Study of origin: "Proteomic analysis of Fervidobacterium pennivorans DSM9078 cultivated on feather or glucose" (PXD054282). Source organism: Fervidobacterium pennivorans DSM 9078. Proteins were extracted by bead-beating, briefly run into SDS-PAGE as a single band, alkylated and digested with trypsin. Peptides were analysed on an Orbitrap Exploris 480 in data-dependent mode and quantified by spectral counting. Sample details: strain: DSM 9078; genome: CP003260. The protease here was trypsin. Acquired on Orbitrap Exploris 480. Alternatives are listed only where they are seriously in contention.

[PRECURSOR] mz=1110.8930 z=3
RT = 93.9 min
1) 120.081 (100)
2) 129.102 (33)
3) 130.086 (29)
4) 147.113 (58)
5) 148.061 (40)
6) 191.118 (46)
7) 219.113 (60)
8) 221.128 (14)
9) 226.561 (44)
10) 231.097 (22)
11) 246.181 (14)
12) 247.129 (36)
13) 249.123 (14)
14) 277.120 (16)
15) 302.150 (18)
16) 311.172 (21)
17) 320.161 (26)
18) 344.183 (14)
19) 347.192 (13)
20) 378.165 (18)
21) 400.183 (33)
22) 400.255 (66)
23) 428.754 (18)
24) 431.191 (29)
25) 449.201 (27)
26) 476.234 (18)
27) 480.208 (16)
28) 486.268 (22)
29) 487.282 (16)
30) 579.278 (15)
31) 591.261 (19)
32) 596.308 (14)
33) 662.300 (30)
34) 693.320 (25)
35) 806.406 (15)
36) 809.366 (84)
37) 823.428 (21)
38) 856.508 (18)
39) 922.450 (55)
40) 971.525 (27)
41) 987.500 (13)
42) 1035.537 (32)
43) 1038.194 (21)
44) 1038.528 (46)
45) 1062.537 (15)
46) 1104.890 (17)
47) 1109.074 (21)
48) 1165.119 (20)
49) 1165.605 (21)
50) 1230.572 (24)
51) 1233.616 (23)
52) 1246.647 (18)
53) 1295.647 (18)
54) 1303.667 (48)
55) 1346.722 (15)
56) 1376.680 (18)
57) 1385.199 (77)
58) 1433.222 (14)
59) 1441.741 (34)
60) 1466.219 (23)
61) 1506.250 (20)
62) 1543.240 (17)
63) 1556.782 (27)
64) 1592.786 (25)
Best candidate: FATELYNYLIERNEEVLFDDRNVSPGVK
Estimated confidence: secure, 99%
Calculated monoisotopic mass: 3329.6568 Da | Precursor mass error: +0.1 ppm | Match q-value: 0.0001 | Protein: Proline--tRNA ligase (proS, H9UAR4) | Protein positions: 485-512 | Precursor neutral mass: 3329.657 Da | Order not shown by the fragments: F1-A2, L9-E11, R12-V16, F18-D19, R21-V23, P25-G26
Assigned peaks:
- y1, 147.11
- y2, 246.18
- y4, 400.26
- y5, 487.28
- y8, 856.51
- y8^2, 428.75
- y9, 971.53
- y9^2, 486.27
- y11, 1233.62
- y12, 1346.72
- y17^2, 987.50
- y20^2, 1165.12
- y21^2, 1246.65
- y22^2, 1303.67
- y23^2, 1385.20
- y24^2, 1441.74
- y25^2, 1506.25
- y26^2, 1556.78
- y26^3, 1038.19
- b2, 219.11
- b3, 320.16
- b4, 449.20
- b24^2, 1466.22
- b26^2, 1543.24
- b27^2, 1592.79
- y1-H2O, 129.10
- y1-NH3, 130.09
- y23-NH3^2, 1376.68
- y24-NH3^2, 1433.22
- b3-H2O, 302.15
- b4-H2O, 431.19
- a2, 191.12
- parent-H2O^3, 1104.89
- int. TE, 231.10
- int. TEL, 344.18
- imm F, 120.08
- y26^3+i, 1038.53